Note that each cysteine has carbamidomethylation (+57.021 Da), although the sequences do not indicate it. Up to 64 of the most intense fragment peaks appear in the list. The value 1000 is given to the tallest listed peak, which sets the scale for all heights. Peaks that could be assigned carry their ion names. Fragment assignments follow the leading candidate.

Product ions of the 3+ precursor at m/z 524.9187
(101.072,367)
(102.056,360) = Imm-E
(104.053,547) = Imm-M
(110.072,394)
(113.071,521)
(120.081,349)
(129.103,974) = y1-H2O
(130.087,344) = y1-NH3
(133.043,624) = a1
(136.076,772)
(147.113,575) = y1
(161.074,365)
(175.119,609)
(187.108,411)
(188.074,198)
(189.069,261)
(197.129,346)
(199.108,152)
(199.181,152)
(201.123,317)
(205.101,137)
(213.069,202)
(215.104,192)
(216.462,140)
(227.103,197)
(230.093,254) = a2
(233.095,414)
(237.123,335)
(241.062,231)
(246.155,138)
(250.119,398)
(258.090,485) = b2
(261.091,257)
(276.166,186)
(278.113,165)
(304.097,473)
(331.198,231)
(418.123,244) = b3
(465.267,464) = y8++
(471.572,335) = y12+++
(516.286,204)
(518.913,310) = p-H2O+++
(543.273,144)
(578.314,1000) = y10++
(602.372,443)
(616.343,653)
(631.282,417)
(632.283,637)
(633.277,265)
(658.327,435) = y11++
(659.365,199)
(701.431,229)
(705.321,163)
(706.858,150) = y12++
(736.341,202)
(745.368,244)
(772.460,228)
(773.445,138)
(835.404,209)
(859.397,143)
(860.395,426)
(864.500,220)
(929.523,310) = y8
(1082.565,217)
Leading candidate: CPCPEPLRGVMEK, probability 0.90
Chemical formula: C65H109N19O20S3
Theoretical neutral mass: 1571.7258 Da
Error: +5.4 ppm
Backbone bonds with an ion: 5 of 12
Protein: Ubiquitin-conjugating enzyme E2 Z (Ube2z, Q3UE37)
Residues: 263-275
Organism: Mus musculus
Precursor neutral mass: 1571.734 Da

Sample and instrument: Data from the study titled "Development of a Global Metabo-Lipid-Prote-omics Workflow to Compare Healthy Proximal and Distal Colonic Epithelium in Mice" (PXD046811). Taxon: Mus musculus. Recorded for this sample: genotype: wild type; health: healthy. Proteolytic enzyme: trypsin. Instrument used: Q Exactive HF-X. Fragmentation used: HCD.